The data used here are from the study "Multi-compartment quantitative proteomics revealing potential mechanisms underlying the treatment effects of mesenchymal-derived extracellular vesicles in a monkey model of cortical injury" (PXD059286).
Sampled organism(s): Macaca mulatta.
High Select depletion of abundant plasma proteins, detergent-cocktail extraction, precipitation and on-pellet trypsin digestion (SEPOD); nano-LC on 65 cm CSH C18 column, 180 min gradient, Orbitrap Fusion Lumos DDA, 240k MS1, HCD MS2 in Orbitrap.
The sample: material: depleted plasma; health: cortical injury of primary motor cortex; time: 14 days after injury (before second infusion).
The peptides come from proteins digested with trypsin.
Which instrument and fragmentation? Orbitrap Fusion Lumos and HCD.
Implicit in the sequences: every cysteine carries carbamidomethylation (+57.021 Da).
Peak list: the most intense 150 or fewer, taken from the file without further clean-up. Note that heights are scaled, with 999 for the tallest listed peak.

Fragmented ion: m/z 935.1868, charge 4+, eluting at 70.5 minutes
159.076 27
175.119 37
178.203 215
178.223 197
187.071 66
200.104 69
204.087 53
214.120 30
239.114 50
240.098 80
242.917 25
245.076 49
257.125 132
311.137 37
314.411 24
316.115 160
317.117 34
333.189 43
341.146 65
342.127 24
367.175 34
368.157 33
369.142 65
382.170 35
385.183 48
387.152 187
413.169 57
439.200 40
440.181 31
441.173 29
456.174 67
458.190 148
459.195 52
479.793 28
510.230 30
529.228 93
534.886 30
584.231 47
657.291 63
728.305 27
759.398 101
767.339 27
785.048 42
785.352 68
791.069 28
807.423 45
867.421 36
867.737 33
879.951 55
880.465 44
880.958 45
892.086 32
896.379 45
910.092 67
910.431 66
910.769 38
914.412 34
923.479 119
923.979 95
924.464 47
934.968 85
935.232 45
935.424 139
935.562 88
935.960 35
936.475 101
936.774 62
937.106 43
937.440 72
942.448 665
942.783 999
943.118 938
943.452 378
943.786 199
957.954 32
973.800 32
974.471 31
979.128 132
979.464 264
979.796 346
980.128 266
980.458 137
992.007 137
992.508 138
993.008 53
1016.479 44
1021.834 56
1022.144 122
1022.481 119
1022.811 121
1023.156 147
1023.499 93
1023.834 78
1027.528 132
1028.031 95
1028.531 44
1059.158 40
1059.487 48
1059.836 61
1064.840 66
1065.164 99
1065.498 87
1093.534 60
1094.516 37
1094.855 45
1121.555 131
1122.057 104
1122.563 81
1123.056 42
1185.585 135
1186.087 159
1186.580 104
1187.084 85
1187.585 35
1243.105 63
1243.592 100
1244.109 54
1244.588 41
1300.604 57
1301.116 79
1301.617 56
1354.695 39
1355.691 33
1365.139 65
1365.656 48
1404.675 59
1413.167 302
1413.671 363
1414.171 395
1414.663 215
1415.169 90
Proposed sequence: ADEAAAQQQPGADDQGMAHSFTRPENAALPLSESAR
Certainty: very high, 99%
Chemical formula: C154H241N49O58S
Mass error: +1.2 ppm
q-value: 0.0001
Protein match: Rhesus theta defensin-1/2 subunit B (RTD1B, P82271)
Position in protein: 27-62
Measured neutral mass: 3736.718 Da
Fragment assignments: 159.076 -> a2, 175.119 -> y1, 187.071 -> b2, 200.104 -> internal AQ, 214.120 -> internal AAA, 245.076 -> internal DE, 257.125 -> internal QQ, 316.115 -> b3, 317.117 -> b3 iso1, 333.189 -> y3, 341.146 -> internal PEN, 369.142 -> b4-H2O, 385.183 -> internal QQQ, 387.152 -> b4, 440.181 -> b5-H2O, 456.174 -> internal PGADD, 458.190 -> b5, 459.195 -> b5 iso1, 529.228 -> b6, 584.231 -> internal PGADDQ, 657.291 -> b7, 759.398 -> y7, 767.339 -> b8-H2O, 785.352 -> b8, 867.421 -> y24³⁺, 879.951 -> y16²⁺, 896.379 -> b9-NH3, 910.092 -> y26³⁺, 910.431 -> y26³⁺ iso1, 910.769 -> y26³⁺ iso2, 923.479 -> y17²⁺, 923.979 -> y17²⁺ iso1, 942.448 -> y27³⁺, 942.783 -> y27³⁺ iso1, 943.118 -> y27³⁺ iso2, 943.452 -> y27³⁺ iso3, 992.007 -> y18²⁺, 992.508 -> y18²⁺ iso1, 993.008 -> y18²⁺ iso2, 1027.528 -> y19²⁺, 1028.031 -> y19²⁺ iso1, 1028.531 -> y19²⁺ iso2, 1121.555 -> y21²⁺, 1122.057 -> y21²⁺ iso1, 1122.563 -> y21²⁺ iso2, 1123.056 -> y21²⁺ iso3, 1185.585 -> y22²⁺, 1186.087 -> y22²⁺ iso1, 1186.580 -> y22²⁺ iso2, 1187.084 -> y22²⁺ iso3, 1243.105 -> y23²⁺, 1300.604 -> y24²⁺, 1301.116 -> y24²⁺ iso1, 1301.617 -> y24²⁺ iso2, 1354.695 -> y13, 1355.691 -> y13 iso1, 1413.167 -> y27²⁺, 1413.671 -> y27²⁺ iso1, 1414.171 -> y27²⁺ iso2, 1414.663 -> y27²⁺ iso3